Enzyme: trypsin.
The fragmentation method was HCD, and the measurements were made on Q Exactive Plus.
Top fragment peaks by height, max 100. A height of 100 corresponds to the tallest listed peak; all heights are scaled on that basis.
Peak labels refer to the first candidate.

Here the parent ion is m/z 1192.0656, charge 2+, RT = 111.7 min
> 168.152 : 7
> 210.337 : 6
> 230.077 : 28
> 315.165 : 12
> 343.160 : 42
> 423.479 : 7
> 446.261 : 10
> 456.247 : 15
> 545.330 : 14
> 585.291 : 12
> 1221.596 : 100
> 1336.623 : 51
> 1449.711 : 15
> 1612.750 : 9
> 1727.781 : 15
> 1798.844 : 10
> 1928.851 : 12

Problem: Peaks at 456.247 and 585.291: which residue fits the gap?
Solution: Gap 129.044: glutamate (E), residue mass 129.043.

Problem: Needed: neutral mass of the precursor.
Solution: Neutral mass = 2 × (m/z − 1.00728) = 2382.117 Da.

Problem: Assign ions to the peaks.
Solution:
  446.261 y4
  545.330 y5
  1221.596 y11
  1336.623 y12
  1449.711 y13
  1612.750 y14
  1727.781 y15
  1798.844 y16
  230.077 b3
  343.160 b4
  456.247 b5
  585.291 b6
  315.165 a4

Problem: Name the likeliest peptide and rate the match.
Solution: DGGLLEADYLDPETYGEVGEIK (confidence 0.99)